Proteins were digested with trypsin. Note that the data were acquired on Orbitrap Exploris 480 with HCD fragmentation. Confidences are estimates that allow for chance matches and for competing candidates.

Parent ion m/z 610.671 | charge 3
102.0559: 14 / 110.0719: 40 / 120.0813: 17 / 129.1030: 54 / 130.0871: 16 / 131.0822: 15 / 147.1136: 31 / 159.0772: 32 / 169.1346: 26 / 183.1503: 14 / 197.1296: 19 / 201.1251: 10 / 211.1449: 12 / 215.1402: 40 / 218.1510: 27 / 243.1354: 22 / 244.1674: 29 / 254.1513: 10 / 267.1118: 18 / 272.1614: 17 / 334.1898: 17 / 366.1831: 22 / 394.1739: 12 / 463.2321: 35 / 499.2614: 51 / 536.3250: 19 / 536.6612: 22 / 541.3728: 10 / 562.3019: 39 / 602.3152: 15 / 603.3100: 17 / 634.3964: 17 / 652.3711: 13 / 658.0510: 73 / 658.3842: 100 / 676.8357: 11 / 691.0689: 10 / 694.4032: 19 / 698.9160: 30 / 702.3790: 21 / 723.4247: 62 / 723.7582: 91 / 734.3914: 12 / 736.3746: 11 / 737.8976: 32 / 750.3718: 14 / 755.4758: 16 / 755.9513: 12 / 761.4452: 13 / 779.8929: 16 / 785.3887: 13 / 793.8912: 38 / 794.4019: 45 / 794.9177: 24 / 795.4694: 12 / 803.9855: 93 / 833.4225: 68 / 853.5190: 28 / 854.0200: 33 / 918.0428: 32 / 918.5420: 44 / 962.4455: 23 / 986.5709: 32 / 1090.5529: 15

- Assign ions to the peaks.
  {"147.1136": "y(1) +K", "603.3100": "y(5)", "962.4455": "y(8) +ETE", "1090.5529": "y(9) +K", "602.3152": "y(10)^2 +L", "702.3790": "y(12)^2 +TV", "737.8976": "y(13)^2 +A", "243.1354": "b(2) +EL", "129.1030": "y(1)-H2O", "130.0871": "y(1)-NH3", "102.0559": "a(1)", "215.1402": "a(2)"}

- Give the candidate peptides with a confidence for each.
  ELIATVLKETEAEQQK
Estimated confidence: secure
Also possible: none in contention

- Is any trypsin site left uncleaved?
  The chain stayed uncut after K8, which makes 1.

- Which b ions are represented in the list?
  b2.

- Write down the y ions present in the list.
  y1, y5, y8, y9, y10, y12 and y13.

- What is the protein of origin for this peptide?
  Flotillin, C-terminal domain protein (DEACI_0823, A0A8S0WWC2), residues 313 to 328.